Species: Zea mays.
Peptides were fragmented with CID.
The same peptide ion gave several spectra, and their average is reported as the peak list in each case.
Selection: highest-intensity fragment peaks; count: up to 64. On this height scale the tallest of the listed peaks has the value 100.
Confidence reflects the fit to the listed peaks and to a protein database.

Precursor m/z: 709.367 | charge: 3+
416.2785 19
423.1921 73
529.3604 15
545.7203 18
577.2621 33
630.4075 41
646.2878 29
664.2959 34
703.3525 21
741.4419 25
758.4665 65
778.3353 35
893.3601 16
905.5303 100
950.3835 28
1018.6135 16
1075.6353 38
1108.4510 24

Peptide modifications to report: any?
Yes, as follows: deamidation on N9.

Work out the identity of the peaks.
416.2785	y4
529.3604	y5
630.4075	y6
758.4665	y7
905.5303	y8
1018.6135	y9
1075.6353	y10
423.1921	b4
577.2621	b6
664.2959	b7
778.3353	b8
893.3601	b9
950.3835	b10
1108.4510	b12
741.4419	y7-NH3
646.2878	b7-H2O
545.7203	b12-H2O(2+)
703.3525	precursor-H2O(3+)

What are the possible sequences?
HADVPGSNN(deam)GTGLFQTIVGLK
Reliability: strong, 95%

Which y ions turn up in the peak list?
y4, y5, y6, y7, y8, y9 and y10.

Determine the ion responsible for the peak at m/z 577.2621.
mz=577.2621; ion=b6; description=the first 6 residues (HADVPG), charge 1+

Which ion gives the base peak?
That's y8 at m/z 905.5303, in other words the last 8 residues (FQTIVGLK), charge 1+.

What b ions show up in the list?
b4, b6, b7, b8, b9, b10 and b12.